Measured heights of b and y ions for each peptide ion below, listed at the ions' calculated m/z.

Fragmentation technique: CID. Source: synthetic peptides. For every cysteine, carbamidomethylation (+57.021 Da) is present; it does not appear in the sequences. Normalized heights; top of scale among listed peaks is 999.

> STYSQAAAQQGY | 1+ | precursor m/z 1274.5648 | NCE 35
367.161	20	y3
439.182	20	b4
495.220	120	y4
566.257	120	y5
567.241	40	b5
637.294	250	y6
638.278	130	b6
708.331	230	y7
709.315	220	b7
780.352	410	b8
836.390	90	y8
908.411	609	b9
923.422	180	y9
1036.469	999	b10
1086.485	140	y10
1093.491	569	b11

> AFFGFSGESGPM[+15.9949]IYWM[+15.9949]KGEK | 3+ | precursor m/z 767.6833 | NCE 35
366.181	45	b3
423.203	60	b4
479.229	30	y7^2+
570.271	104	b5
608.307	15	y5
657.303	89	b6
686.325	209	y11^2+
714.325	30	b7
729.841	209	y12^2+
794.387	104	y6
822.873	552	y14^2+
843.367	30	b8
866.389	865	y15^2+
930.399	45	b9
939.924	403	y16^2+
968.434	909	y17^2+
1041.969	999	y18^2+

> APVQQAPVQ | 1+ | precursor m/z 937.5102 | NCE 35
343.198	60	y3
396.224	20	b4
414.235	80	y4
524.283	200	b5
542.293	40	y5
595.320	999	b6
670.352	30	y6
692.373	30	b7
769.420	20	y7
791.441	490	b8
866.473	20	y8

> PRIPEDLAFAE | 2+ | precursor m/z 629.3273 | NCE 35
219.098	240	y2
254.161	50	b2
354.687	20	b6^2+
366.166	130	y3
367.245	110	b3
411.229	30	b7^2+
437.203	60	y4
446.748	290	b8^2+
464.298	130	b4
520.282	999	b9^2+
550.287	130	y5
555.801	849	b10^2+
580.801	60	y10^2+
593.341	120	b5
665.314	30	y6
708.367	180	b6
794.357	10	y7
821.452	250	b7
891.409	110	y8
892.489	779	b8
1004.494	40	y9
1039.557	609	b9
1110.594	150	b10

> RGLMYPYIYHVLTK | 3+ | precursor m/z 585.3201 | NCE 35
248.160	60	y2
299.190	50	y5^2+
311.163	40	b5^2+
327.214	50	b3
359.689	180	b6^2+
361.245	70	y3
380.721	150	y6^2+
437.263	110	y7^2+
441.221	60	b7^2+
458.254	200	b4
460.313	150	y4
497.763	70	b8^2+
567.321	999	y9^2+
579.294	40	b9^2+
597.372	210	y5
621.318	739	b5
647.824	270	b10^2+
648.853	80	y10^2+
697.358	190	b11^2+
714.373	20	y11^2+
718.370	40	b6
753.900	280	b12^2+
760.435	699	y6
770.915	20	y12^2+
799.426	40	y13^2+
804.424	140	b13^2+
873.519	320	y7
881.434	440	b7
994.518	160	b8
1036.583	100	y8
1133.635	70	y9
1157.581	30	b9

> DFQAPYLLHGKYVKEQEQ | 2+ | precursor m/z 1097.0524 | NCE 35
391.161	50	b3
404.178	20	y3
462.198	70	b4
533.220	20	y4
559.251	10	b5
661.315	220	y5
722.314	30	b6
736.399	10	y12^2+
760.384	100	y6
766.898	20	b13^2+
817.930	20	y13^2+
830.946	40	b14^2+
835.398	70	b7
866.457	500	y14^2+
895.467	60	b15^2+
901.975	280	y15^2+
923.447	150	y7
948.483	140	b8
959.497	340	b16^2+
966.005	30	y16^2+
1024.018	999	b17^2+
1039.539	909	y17^2+
1051.542	80	y8
1085.542	130	b9
1108.563	240	y9
1142.563	70	b10
1245.622	400	y10
1270.658	150	b11
1358.706	180	y11
1433.721	40	b12
1471.790	70	y12
1532.790	290	b13
1634.854	20	y13
1660.885	160	b14
1731.906	200	y14
1789.927	50	b15
1802.944	40	y15

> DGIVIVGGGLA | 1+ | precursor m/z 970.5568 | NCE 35
385.208	30	b4
473.272	50	y6
498.292	60	b5
586.356	60	y7
597.361	120	b6
654.382	50	b7
685.424	20	y8
711.404	70	b8
768.425	280	b9
855.530	70	y10
881.509	999	b10

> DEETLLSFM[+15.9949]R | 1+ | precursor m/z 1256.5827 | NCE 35
475.167	31	b4
556.255	16	y4
588.251	47	b5
701.335	62	b6
788.367	47	b7
883.471	203	y7
935.436	31	b8
1012.513	297	y8
1141.556	999	y9

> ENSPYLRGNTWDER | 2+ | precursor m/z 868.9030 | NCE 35
304.162	390	y2
419.188	20	y3
573.786	20	y9^2+
605.268	20	y4
703.844	20	y11^2+
704.325	40	b6
706.315	30	y5
747.360	20	y12^2+
804.382	280	y13^2+
820.358	20	y6
860.426	999	b7
877.380	60	y7
1031.490	20	b9
1132.538	20	b10
1318.617	30	b11
1433.644	629	b12
1562.687	60	b13

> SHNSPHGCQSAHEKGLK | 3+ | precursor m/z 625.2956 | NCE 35
225.098	220	b2
317.218	60	y3
339.141	40	b3
426.173	90	b4
435.246	30	y8^2+
445.313	70	y4
523.226	30	b5
546.717	40	b10^2+
574.356	30	y5
579.290	40	y10^2+
582.236	30	b11^2+
607.801	460	y11^2+
660.285	60	b6
676.330	100	y12^2+
711.415	40	y6
715.287	230	b13^2+
717.306	40	b7
724.857	300	y13^2+
768.373	210	y14^2+
779.334	80	b14^2+
782.452	50	y7
807.845	50	b15^2+
825.394	999	y15^2+
869.484	30	y8

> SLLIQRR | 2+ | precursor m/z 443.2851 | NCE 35
175.119	270	y1
201.123	320	b2
286.685	80	y4^2+
314.207	260	b3
331.220	40	y2
343.227	280	y5^2+
399.769	190	y6^2+
427.292	40	b4
459.279	110	y3
555.350	999	b5
572.363	120	y4
685.447	70	y5
711.451	260	b6

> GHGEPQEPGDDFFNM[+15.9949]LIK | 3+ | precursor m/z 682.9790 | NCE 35
260.197	20	y2
303.635	20	b6^2+
368.156	50	b7^2+
373.281	40	y3
381.152	40	b4
391.217	20	y6^2+
416.683	20	b8^2+
445.194	20	b9^2+
464.752	20	y7^2+
478.204	50	b5
502.707	70	b10^2+
520.316	20	y4
522.265	20	y8^2+
560.221	50	b11^2+
579.779	40	y9^2+
606.263	90	b6
608.289	50	y10^2+
633.755	140	b12^2+
634.359	200	y5
656.816	999	y11^2+
707.289	120	b13^2+
721.337	60	y12^2+
735.306	470	b7
764.310	50	b14^2+
781.428	150	y6
785.366	30	y13^2+
832.358	20	b8
833.893	30	y14^2+
837.828	50	b15^2+
889.380	30	b9
894.370	130	b16^2+
898.414	30	y15^2+
926.925	20	y16^2+
928.496	60	y7
950.912	480	b17^2+
1004.407	20	b10
1043.523	60	y8
1119.434	20	b11
1158.550	10	y9
1215.571	10	y10
1312.624	60	y11

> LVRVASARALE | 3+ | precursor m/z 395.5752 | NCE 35
148.060	150	y1
185.134	130	b3^2+
213.160	70	b2
234.668	20	b4^2+
261.145	30	y2
270.187	150	b5^2+
280.164	20	y5^2+
313.703	70	b6^2+
323.680	170	y6^2+
332.182	20	y3
349.221	10	b7^2+
359.198	20	y7^2+
369.261	30	b3
427.272	70	b8^2+
462.791	130	b9^2+
468.329	40	b4
486.783	519	y9^2+
488.283	80	y4
519.333	999	b10^2+
536.317	290	y10^2+
539.366	90	b5
559.320	100	y5
626.398	20	b6
646.352	200	y6

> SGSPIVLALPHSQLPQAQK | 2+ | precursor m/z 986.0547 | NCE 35
346.208	20	y3
442.230	20	b5
536.811	10	b11^2+
541.298	30	b6
567.307	20	y10^2+
571.320	210	y5
654.382	40	b7
684.404	50	y6
700.898	10	b14^2+
715.909	20	y13^2+
725.419	130	b8
765.444	50	y14^2+
812.462	30	y7
813.454	10	b16^2+
821.986	80	y15^2+
838.503	170	b9
870.512	110	y16^2+
899.495	70	y8
913.002	30	b18^2+
914.028	30	y17^2+
935.556	10	b10
1036.553	50	y9
1072.615	30	b11
1133.606	999	y10
1159.647	20	b12
1246.690	200	y11
1287.706	40	b13
1317.727	160	y12
1400.790	190	b14
1430.811	110	y13
1529.880	30	y14
1625.901	10	b16
1696.938	20	b17